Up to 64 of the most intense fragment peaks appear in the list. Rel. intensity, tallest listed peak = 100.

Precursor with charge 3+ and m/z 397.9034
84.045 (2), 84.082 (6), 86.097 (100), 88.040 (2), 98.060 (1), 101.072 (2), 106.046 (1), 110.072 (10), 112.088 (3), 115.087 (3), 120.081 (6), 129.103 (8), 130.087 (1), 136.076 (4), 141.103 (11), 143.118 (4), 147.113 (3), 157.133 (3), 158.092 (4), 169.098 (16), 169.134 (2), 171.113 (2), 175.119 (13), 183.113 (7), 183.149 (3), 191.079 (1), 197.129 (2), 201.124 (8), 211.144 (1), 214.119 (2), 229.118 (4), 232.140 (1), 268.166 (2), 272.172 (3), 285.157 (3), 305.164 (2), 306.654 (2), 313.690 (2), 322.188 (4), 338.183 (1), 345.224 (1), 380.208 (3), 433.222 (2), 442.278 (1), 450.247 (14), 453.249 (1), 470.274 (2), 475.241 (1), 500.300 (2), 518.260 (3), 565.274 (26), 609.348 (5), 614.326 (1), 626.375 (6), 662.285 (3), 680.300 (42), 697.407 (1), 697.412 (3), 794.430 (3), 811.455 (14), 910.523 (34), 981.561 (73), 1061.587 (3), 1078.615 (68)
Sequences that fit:
#1 IPAVNAPTRPR: 99%
Mods: none
Formula: C52H90N18O14
Error: -0.0 ppm
Matched intensity: 67%
Bonds covered: 8 of 10
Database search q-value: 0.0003
Protein: N-acetylmuramoyl-L-alanine amidase (SRIMR7_25030, A0ABY3Z628)
Position in protein: 231-241
Species: Streptomyces rimosus
Annotation: y(1) (175.12); y(2) (272.17); y(5) (626.38); y(5) 2+ (313.69); y(6) (697.41); y(7) (811.46); y(8) (910.52); y(9) (981.56); y(10) (1078.62); b(2) (211.14); y(1)-NH3 (158.09); y(5)-NH3 (609.35); y(7)-NH3 (794.43); y(10)-NH3 (1061.59); a(2) (183.15); int. PA-CO (141.10); int. AV-CO (143.12); int. PA (169.10); int. AV (171.11); int. VN (214.12); int. PAV (268.17); int. AVN (285.16); int. PAVNA (453.25); imm. L/I (86.10); imm. R-NH3 (112.09)

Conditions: The material is from Streptomyces rimosus subsp. rimosus. Experimental condition: material: cells. Proteolysis was carried out with trypsin. Instrument: Q Exactive HF. Note that fragments of known charge are reported as if singly charged.